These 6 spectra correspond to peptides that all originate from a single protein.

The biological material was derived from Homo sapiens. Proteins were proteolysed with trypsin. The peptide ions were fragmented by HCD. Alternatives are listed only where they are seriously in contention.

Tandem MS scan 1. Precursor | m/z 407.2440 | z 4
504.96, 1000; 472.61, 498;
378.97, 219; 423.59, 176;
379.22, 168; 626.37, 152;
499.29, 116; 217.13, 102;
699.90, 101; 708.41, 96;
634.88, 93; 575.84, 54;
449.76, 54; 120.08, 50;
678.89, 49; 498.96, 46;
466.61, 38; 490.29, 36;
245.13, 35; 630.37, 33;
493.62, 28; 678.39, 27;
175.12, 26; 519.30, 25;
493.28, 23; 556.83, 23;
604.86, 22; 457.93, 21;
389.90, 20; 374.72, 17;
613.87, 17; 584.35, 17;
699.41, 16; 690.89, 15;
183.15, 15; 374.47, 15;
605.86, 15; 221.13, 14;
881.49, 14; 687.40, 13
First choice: IPFTLRPQTLRQR
Assignment confidence: almost certain
Fragment ions: y_12^3 at 504.96; y_11^3 at 472.61; y_12^4 at 378.97; y_10^3 at 423.59; y_12^4 iso1 at 379.22; y_10-17^2 at 626.37; internal PF-28 at 217.13; y_11-17^2 at 699.90; y_11^2 at 708.41; y_10^2 at 634.88; y_7^2 at 449.76; imm(F) at 120.08; internal PF at 245.13; y_1 at 175.12; y_9^3 at 389.90; b_10^2 at 584.35; y_11-18^2 at 699.41; a_2 at 183.15; y_7-17 at 881.49

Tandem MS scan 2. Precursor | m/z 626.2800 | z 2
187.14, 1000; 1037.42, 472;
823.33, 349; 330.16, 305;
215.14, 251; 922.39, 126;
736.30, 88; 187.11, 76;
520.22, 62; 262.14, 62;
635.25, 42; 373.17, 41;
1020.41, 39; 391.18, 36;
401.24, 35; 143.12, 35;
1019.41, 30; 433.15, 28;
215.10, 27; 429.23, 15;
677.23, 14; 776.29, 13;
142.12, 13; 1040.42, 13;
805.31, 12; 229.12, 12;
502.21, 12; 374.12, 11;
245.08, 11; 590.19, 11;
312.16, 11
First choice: TLDVSTDEEDK
Assignment confidence: almost certain
Fragment ions: a_2 at 187.14; y_9 at 1037.42; y_7 at 823.33; b_3 at 330.16; b_2 at 215.14; y_8 at 922.39; y_6 at 736.30; internal VS at 187.11; y_4 at 520.22; y_2 at 262.14; y_5 at 635.25; y_3-18 at 373.17; y_3 at 391.18; a_4 at 401.24; y_9-18 at 1019.41; internal STDE at 433.15; internal DV at 215.10; b_4 at 429.23; internal LD at 229.12; y_4-18 at 502.21; internal DEE at 374.12; internal DE at 245.08; b_3-18 at 312.16

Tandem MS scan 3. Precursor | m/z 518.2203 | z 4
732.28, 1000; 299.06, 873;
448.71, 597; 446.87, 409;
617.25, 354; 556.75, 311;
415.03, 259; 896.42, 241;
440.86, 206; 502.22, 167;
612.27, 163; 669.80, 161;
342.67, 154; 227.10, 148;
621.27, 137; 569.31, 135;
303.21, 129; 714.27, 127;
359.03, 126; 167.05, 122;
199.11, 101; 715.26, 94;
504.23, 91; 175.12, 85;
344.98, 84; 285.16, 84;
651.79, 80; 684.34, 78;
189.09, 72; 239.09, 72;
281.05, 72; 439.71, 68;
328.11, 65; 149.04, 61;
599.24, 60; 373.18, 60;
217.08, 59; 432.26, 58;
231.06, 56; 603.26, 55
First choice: RESEDDPESEPDDHEKR
Assignment confidence: almost certain
Fragment ions: b_6 at 732.28; y_7^2 at 448.71; y_11^3 at 446.87; b_5 at 617.25; y_9^2 at 556.75; y_7 at 896.42; b_4 at 502.22; y_10-18^2 at 612.27; y_11^2 at 669.80; y_5^2 at 342.67; internal PE at 227.10; y_10^2 at 621.27; y_4 at 569.31; y_2 at 303.21; b_6-18 at 714.27; internal PE-28 at 199.11; y_8-18^2 at 504.23; y_1 at 175.12; y_4^2 at 285.16; y_5 at 684.34; internal ES-28 at 189.09; y_7-18^2 at 439.71; internal DDP at 328.11; b_5-18 at 599.24; b_3 at 373.18; internal ES at 217.08; y_3 at 432.26; internal DD at 231.06

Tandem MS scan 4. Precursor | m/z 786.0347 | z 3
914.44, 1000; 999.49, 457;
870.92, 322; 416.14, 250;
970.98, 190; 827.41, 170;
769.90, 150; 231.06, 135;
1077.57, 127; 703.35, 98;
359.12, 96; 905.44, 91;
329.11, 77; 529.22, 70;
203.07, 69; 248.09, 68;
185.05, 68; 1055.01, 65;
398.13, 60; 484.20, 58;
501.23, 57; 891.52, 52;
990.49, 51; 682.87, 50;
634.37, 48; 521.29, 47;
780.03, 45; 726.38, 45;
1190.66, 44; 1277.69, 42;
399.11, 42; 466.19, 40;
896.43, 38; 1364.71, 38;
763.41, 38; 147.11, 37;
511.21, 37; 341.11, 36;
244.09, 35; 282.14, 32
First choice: DDQGLSSDSSSSLGEKELSSTVK
Assignment confidence: almost certain
Fragment ions: y_18^2 at 914.44; y_20^2 at 999.49; y_17^2 at 870.92; b_4 at 416.14; y_19^2 at 970.98; y_16^2 at 827.41; y_15^2 at 769.90; b_2 at 231.06; y_10 at 1077.57; b_3 at 359.12; y_18-18^2 at 905.44; b_5 at 529.22; a_2 at 203.07; y_21-17^2 at 1055.01; b_4-18 at 398.13; a_5 at 501.23; y_8 at 891.52; y_20-18^2 at 990.49; y_13^2 at 682.87; y_6 at 634.37; y_5 at 521.29; precursor-18^3 at 780.03; y_14^2 at 726.38; y_11 at 1190.66; y_12 at 1277.69; b_4-17 at 399.11; y_7 at 763.41; y_1 at 147.11; b_5-18 at 511.21; b_3-18 at 341.11; internal DQ at 244.09

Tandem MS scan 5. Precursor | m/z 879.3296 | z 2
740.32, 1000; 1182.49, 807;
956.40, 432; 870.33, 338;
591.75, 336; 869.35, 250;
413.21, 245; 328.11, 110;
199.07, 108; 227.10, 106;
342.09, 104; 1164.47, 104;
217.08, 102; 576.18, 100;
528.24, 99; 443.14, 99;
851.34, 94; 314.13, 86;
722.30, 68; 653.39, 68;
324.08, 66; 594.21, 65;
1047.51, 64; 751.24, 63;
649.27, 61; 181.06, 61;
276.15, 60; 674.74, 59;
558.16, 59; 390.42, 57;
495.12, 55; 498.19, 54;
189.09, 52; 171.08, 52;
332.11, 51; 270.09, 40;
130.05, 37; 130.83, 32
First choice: ESEDDPESEPDDHEK
Assignment confidence: almost certain
Fragment ions: y_6 at 740.32; y_10 at 1182.49; y_8 at 956.40; precursor-18^2 at 870.33; y_10^2 at 591.75; y_7 at 869.35; y_3 at 413.21; b_3-18 at 328.11; b_2-18 at 199.07; internal PE at 227.10; y_10-18 at 1164.47; b_2 at 217.08; b_5 at 576.18; y_4 at 528.24; b_4-18 at 443.14; y_7-18 at 851.34; internal PES at 314.13; y_6-18 at 722.30; y_11^2 at 649.27; y_2 at 276.15; b_5-18 at 558.16; a_2 at 189.09; internal SED at 332.11

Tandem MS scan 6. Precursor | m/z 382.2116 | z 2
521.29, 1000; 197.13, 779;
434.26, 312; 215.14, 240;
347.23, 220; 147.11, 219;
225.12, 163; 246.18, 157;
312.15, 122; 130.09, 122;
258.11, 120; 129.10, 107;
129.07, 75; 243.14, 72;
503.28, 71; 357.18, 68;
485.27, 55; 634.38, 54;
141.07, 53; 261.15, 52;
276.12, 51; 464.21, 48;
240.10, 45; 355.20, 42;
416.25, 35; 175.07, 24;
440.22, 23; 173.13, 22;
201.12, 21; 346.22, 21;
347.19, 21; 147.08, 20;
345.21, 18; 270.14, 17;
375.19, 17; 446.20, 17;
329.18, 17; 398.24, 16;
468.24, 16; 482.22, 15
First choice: ELSSTVK
Assignment confidence: almost certain
Fragment ions: y_5 at 521.29; y_4 at 434.26; a_2 at 215.14; y_3 at 347.23; y_1 at 147.11; b_2-18 at 225.12; y_2 at 246.18; b_3-18 at 312.15; y_1-17 at 130.09; internal SST-18 at 258.11; y_1-18 at 129.10; y_5-18 at 503.28; y_6 at 634.38; y_5^2 at 261.15; internal SST at 276.12; y_4-18 at 416.25; internal SS at 175.07; internal LS-28 at 173.13; internal LS at 201.12; internal SS-28 at 147.08; internal SSTV at 375.19

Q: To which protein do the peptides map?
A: Intron Large complex component GCFC2 (GCFC2, P16383).

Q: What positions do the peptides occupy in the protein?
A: TLDVSTDEEDK (92-102), DDQGLSSDSSSSLGEKELSSTVK (111-133), ELSSTVK (127-133), RESEDDPESEPDDHEKR (172-188), ESEDDPESEPDDHEK (173-187), IPFTLRPQTLRQR (189-201).

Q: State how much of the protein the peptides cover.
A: The sequence coverage is 64 of 781 residues, equal to 8%.